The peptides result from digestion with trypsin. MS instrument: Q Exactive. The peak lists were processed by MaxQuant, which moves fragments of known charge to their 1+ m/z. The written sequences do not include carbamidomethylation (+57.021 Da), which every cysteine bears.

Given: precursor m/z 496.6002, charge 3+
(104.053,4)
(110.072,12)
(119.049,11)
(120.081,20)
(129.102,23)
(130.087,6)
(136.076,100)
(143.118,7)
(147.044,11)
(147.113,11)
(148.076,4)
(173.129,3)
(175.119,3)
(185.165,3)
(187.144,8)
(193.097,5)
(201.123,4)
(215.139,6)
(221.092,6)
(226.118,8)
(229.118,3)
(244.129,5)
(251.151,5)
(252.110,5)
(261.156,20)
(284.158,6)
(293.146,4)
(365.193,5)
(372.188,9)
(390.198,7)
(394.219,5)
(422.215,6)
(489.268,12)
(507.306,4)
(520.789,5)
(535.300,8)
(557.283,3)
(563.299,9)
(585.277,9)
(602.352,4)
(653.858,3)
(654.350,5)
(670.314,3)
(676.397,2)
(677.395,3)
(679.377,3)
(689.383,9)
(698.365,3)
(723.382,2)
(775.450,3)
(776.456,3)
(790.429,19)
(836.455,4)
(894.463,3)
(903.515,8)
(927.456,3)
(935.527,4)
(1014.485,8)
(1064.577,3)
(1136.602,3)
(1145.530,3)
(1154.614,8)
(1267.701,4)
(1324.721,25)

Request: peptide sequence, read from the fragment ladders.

At charge 3+, a precursor m/z of 496.6002 gives a neutral mass of 1486.779 Da.

y ladder from the C-terminus, baseline water + proton = 19.018:
y1 147.113: +128.095 = K
y2 261.156: +114.043 = N
y3 390.198: +129.042 = E
y4 489.268: +99.070 = V
y5 602.352: +113.084 = L/I
y6 689.383: +87.031 = S
y7 790.429: +101.046 = T
y8 903.515: +113.086 = L/I
y10 1154.614: +251.099 = a gap, perhaps H + N
y11 1267.701: +113.087 = L/I
y12 1324.721: +57.020 = G
The whole peptide (MH+) lies 163.07 above the last y ion, matching Y

Beginning at a proton (1.007), read the b ions from the N-terminus:
b2 221.092: +220.085 = a gap, perhaps G + Y
b? 585.277: +364.185 = a gap of unknown composition
b? 698.365: +113.088 = L/I

Sequence with mass gaps: YGL(251.099 Da)LTSLVENK. Mass does not tell L from I, so L stands for either.

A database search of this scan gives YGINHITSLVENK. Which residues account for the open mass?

251.099: NH, 251.102 by calculation
Its calculated mass is 1486.778 Da, and the precursor gives 1486.779.

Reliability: 0.99
Explained peaks: Imm-Y = 136.076, y12 = 1324.721, y1-H2O = 129.102, y2 = 261.156, y7 = 790.429, Imm-H = 110.072, y4 = 489.268, y1 = 147.113, y3-H2O = 372.188, y6 = 689.383, b5 = 585.277, int(IT-CO) = 187.144, y8 = 903.515, y10 = 1154.614, y3 = 390.198, int(GINH) = 422.215, int(IT) = 215.139, b2 = 221.092, y1-NH3 = 130.087, int(INH) = 365.193, int(NH) = 252.110, y2-NH3 = 244.129, a2 = 193.097, int(HI) = 251.151, y9 2+ = 520.789, y12-NH3 2+ = 654.350, int(SL) = 201.123, b5 2+ = 293.146, y5 = 602.352, y11 = 1267.701, int(SL-CO) = 173.129, int(VE) = 229.118, a5 = 557.283, y12-H2O 2+ = 653.858, b6 = 698.365, y10-H2O = 1136.602